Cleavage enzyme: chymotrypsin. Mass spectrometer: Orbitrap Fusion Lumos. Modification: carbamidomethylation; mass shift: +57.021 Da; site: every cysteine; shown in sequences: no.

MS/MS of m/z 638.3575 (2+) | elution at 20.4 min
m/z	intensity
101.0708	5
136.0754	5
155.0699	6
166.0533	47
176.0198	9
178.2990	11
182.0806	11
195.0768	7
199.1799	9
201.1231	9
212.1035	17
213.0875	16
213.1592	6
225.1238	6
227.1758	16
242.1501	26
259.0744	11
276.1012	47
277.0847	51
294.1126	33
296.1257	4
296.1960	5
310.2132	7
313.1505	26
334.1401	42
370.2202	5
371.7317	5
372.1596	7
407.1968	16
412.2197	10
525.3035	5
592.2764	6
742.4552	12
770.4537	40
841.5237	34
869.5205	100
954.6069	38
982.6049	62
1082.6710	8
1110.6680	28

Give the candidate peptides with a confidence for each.
VNRLSSLVIQM(ox)
Estimated confidence: 99%

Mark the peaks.
  166.0533 y1
  294.1126 y2
  407.1968 y3
  370.2202 b3
  770.4537 b7
  869.5205 b8
  982.6049 b9
  1110.6680 b10
  276.1012 y2-H2O
  277.0847 y2-NH3
  742.4552 a7
  841.5237 a8
  954.6069 a9
  1082.6710 a10
  201.1231 int. LS
  213.1592 int. LV
  242.1501 int. IQ
  101.0708 immonium Q

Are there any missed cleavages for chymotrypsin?
2 missed: after L4 and L7.